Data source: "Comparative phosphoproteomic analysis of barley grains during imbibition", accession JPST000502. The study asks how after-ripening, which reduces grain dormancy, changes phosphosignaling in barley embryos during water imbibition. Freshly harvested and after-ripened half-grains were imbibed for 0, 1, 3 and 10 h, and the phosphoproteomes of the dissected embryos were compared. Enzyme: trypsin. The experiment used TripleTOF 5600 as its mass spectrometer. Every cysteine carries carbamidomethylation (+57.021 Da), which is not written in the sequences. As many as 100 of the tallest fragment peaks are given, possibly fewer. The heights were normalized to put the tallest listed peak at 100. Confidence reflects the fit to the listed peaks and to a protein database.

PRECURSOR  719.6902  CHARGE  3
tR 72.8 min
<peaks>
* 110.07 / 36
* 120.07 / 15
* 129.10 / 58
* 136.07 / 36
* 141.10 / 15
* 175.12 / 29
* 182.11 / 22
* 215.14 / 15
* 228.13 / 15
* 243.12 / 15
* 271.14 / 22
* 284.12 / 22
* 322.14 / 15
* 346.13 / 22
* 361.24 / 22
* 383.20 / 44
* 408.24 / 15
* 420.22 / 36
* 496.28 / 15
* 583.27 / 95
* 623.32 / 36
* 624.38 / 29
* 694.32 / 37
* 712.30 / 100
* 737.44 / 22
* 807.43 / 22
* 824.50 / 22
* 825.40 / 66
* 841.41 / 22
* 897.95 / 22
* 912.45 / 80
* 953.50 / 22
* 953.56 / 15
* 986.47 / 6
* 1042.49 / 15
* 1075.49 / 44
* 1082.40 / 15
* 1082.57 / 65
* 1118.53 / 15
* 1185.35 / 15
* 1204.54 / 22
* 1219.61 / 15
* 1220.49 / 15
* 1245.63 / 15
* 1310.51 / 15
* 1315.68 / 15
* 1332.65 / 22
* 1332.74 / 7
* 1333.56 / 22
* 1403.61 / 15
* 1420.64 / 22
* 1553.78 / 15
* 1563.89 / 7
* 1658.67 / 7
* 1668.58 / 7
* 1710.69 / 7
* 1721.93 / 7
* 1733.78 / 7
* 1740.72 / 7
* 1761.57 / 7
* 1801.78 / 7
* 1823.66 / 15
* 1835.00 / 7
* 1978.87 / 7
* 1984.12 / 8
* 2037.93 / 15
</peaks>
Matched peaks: y_1-H2O (129.10) | Y immonium (136.07) | int(PGE) (284.12) | int(YGT) (322.14) | int(SEE) (346.13) | int(PGEVI) (496.28) | y_5 (583.27) | b_11(2+) (623.32) | b_6 (624.38) | y_6-H2O (694.32) | b_7 (737.44) | b_8 (824.50) | y_7 (825.40) | b_16(2+) (897.95) | y_8 (912.45) | y_9 (1075.49) | b_10 (1082.57) | y_10 (1204.54) | b_11 (1245.63) | b_12 (1332.65) | y_11 (1333.56) | y_12-NH3 (1403.61) | y_16-NH3 (1801.78)
Match: KLPGEVISEEYSLEYGTDK
Posterior probability: 99%
Mods: none; Calculated mass: 2156.0525 Da; Precursor error: -1.7 ppm; Intensity explained: 51%; Cleavages seen: 9 of 18; Order not fixed by the main ion series: K1-V6, L13-E14, Y15-G16, T17-K19